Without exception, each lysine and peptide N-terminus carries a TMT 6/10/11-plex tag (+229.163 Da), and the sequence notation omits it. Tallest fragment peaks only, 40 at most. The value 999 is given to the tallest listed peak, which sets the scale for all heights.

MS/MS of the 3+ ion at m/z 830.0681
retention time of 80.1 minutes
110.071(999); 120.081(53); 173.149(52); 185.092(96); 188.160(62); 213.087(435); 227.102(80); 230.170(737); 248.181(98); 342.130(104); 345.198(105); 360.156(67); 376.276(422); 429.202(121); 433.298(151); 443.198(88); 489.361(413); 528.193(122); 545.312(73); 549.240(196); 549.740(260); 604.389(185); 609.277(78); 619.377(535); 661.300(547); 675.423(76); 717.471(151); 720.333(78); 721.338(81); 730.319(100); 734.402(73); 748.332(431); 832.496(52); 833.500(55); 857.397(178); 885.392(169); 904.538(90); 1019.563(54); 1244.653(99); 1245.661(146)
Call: DGSGDSHPDFPEDADIDLK
Probability correct: 99%
Bond coverage: 11 of 18; Source protein: Peptidyl-prolyl cis-trans isomerase D (PPID, Q08752); Species: Homo sapiens; Precursor neutral mass: 2487.182 Da; Order not shown by the fragments: G2-D5, P8-D9, P11-A14
Interpreted peaks:
m/z 376.276: y(1)
m/z 489.361: y(2)
m/z 604.389: y(3)
m/z 717.471: y(4)
m/z 832.496: y(5)
m/z 1244.653: y(9)
m/z 345.198: b(1)
m/z 661.300: b(5)
m/z 748.332: b(6)
m/z 885.392: b(7)
m/z 443.198: b(7)^2
m/z 549.240: b(9)^2
m/z 730.319: b(6)-H2O
m/z 720.333: a(6)
m/z 857.397: a(7)
m/z 185.092: internal-PD-CO
m/z 213.087: internal-PD
m/z 227.102: internal-PE
m/z 342.130: internal-PED
m/z 360.156: internal-PDF
m/z 528.193: internal-PEDAD
m/z 110.071: imm H
m/z 120.081: imm F
m/z 230.170: intact tag
m/z 549.740: b(9)^2 13C
m/z 833.500: y(5) 13C
m/z 1245.661: y(9) 13C

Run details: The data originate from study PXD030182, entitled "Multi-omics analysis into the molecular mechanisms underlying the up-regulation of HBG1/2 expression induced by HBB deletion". The sample derives from Homo sapiens. Sample details: strain: HUDEP2; material: cells; mixed conditions: wild type and HBB knockout. Proteolysis was carried out with trypsin. MS2 spectra: HCD, acquired on LTQ Orbitrap.